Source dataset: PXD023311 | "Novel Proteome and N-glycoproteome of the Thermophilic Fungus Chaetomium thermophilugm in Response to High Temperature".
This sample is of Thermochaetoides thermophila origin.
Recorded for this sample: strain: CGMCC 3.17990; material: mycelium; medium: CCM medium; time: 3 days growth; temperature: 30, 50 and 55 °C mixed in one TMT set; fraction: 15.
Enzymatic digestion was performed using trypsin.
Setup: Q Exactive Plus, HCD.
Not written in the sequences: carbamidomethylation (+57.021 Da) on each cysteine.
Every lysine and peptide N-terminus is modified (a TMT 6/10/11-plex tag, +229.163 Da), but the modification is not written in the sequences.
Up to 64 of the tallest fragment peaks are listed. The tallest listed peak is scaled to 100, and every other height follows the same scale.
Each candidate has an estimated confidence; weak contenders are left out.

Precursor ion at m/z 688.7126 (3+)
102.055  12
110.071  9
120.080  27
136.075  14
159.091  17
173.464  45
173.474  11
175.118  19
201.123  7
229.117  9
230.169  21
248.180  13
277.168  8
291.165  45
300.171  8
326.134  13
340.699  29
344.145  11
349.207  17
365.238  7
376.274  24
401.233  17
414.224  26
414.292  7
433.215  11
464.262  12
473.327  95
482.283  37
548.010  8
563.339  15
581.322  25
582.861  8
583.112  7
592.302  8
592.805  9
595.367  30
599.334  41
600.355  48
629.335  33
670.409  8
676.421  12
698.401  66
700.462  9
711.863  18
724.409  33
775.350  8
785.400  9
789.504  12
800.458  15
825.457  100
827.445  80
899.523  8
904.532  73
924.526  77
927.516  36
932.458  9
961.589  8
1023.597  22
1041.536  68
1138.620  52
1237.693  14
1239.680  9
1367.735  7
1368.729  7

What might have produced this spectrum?
1. GNPTVEVDVVTELGLHR, probability 99%

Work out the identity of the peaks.
mz,ion
102.055,immonium E
110.071,immonium H
175.118,y1
201.123,internal-TV
229.117,internal-VE
230.169,cleaved tag
326.134,internal-EVD-H2O
344.145,internal-EVD
401.233,b2
482.283,y4
581.322,b4-H2O
595.367,y5
599.334,b4
670.409,a5
698.401,b5
724.409,y6
825.457,y7
827.445,b6
924.526,y8
1023.597,y9
1041.536,b8
1138.620,y10
1237.693,y11
1239.680,b10

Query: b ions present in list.
b2, b4, b5, b6, b8 and b10.